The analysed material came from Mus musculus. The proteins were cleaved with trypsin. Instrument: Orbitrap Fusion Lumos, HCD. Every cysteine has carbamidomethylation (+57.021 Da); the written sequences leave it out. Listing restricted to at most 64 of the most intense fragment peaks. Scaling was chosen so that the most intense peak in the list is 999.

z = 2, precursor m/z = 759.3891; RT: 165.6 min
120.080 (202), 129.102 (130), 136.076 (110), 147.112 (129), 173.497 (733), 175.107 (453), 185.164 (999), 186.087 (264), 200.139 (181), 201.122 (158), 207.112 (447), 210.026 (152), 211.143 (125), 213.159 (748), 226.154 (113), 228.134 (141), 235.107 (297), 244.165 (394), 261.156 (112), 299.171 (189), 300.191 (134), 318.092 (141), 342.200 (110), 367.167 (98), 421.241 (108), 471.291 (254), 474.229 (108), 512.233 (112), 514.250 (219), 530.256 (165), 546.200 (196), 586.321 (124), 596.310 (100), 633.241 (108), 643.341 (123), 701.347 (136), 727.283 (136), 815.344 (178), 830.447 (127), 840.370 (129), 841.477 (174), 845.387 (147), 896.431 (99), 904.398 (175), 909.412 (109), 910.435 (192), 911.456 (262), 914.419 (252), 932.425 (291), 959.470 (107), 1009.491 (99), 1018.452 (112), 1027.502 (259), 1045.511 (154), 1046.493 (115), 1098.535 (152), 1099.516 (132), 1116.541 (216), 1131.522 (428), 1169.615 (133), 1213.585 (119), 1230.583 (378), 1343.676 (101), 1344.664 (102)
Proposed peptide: LVSDDLDSSLANLVG
ID confidence: very strong, 99%
Next best: none close
Elemental formula: C64H108N16O26; Calculated monoisotopic mass: 1516.7621 Da; Precursor error: +1.0 ppm; Share of listed intensity explained: 36%; Backbone bonds with an ion: 8 of 14; Protein's organism: Mus musculus; Observed mass: 1516.764 Da; Peptide ends: one end was not made by the enzyme
Labelled peaks:
y2	175.107
b2	213.159
b3	300.191
b8	845.387
b9	932.425
b10	1045.511
b11	1116.541
b12	1230.583
b13	1343.676
b5-H2O	512.233
b9-H2O	914.419
b10-H2O	1027.502
b11-H2O	1098.535
a2	185.164
internal LAN	299.171
internal SDD	318.092